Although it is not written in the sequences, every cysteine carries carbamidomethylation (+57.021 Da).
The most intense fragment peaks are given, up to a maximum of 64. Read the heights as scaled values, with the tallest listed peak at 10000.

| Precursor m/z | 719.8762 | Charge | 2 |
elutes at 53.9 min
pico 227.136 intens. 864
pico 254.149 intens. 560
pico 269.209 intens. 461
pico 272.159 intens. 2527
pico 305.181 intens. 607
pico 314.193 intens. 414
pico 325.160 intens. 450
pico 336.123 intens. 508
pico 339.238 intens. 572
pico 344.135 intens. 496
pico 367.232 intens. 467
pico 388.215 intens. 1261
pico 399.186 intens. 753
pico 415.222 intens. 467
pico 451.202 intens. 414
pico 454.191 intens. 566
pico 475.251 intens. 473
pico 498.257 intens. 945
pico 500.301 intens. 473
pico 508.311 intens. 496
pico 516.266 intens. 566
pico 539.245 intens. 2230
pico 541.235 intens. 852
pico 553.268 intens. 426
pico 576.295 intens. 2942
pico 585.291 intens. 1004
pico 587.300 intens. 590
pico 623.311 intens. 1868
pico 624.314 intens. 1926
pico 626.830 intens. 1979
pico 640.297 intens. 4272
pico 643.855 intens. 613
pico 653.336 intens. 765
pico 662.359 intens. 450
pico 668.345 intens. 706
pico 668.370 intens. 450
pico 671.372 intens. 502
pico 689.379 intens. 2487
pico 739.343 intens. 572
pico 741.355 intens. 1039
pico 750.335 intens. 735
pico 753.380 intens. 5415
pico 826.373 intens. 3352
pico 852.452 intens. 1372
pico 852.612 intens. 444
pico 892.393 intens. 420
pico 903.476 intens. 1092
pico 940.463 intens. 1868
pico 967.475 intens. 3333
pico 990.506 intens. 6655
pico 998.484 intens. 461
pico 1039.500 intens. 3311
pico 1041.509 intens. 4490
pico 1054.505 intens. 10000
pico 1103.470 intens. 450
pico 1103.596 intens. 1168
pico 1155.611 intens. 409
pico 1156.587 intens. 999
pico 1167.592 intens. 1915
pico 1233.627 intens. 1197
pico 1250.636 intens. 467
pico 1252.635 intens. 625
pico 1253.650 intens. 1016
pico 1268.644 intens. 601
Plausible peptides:
1) AVTISDVITSM(ox)ASK | confident
PTMs: oxidation on M11 | Explained intensity: 55% | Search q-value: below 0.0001 | Measured neutral mass: 1437.738 Da
Labelled peaks:
254.15  b3-H2O
272.16  b3
305.18  y3
336.12  int(TSM(ox))
367.23  b4-H2O
388.22  y4-CH4SO
475.25  y5-CH4SO
539.25  y5
576.30  y6-CH4SO
587.30  b6
640.30  y6
689.38  y7-CH4SO
753.38  y7
852.45  y8
903.48  y9-CH4SO
967.48  y9
990.51  y10-CH4SO
1054.51  y10
1103.60  y11-CH4SO
1167.59  y11
1250.64  y12-H2O
1268.64  y12

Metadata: Protein cleavage by trypsin. These spectra were measured on timsTOF Pro.